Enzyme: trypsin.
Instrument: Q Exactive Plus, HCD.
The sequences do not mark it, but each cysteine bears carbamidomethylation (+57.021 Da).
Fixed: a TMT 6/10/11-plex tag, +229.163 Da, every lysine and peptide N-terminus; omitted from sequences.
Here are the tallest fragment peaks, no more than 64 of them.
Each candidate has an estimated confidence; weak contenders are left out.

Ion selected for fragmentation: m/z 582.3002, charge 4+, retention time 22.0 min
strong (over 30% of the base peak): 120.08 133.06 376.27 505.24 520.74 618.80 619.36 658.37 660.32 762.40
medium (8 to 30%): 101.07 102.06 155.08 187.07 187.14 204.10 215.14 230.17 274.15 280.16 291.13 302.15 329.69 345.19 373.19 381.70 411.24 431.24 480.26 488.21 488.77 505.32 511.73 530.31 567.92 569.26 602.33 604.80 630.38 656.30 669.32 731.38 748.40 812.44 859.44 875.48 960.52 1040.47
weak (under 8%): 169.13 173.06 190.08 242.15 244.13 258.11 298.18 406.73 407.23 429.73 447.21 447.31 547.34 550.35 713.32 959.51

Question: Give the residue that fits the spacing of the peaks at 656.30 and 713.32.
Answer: Measured gap 57.02 versus residue mass 57.02: a match to glycine (G).

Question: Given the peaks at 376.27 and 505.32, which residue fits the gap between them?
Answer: The spacing of 129.05 matches glutamate (E), whose residue mass is 129.04.

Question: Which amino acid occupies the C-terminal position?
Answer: It is lysine (K).

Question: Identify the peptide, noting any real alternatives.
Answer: ECHGPTEPVTLQENEK
Match confidence: 0.99

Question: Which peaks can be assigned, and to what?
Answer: 101.07 (imm. Q) | 102.06 (imm. E) | 230.17 (cleaved tag) | 280.16 (internal PVT-H2O) | 298.18 (internal PVT) | 376.27 (y1) | 429.73 (y5-H2O++) | 447.21 (b6-H2O++) | 505.32 (y2) | 511.73 (b7-H2O++) | 520.74 (b7++) | 569.26 (b8++) | 602.33 (y3-NH3) | 618.80 (b9++) | 619.36 (y3) | 656.30 (b3) | 660.32 (b10-H2O++) | 669.32 (b10++) | 713.32 (b4) | 731.38 (y4-NH3) | 748.40 (y4) | 859.44 (y5-NH3) | 1040.47 (b7)

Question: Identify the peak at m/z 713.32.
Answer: The ion at m/z 713.32 is b4, corresponding to the first 4 residues (ECHG), charge 1+.

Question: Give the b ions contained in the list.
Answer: b3, b4, b7, b8, b9 and b10.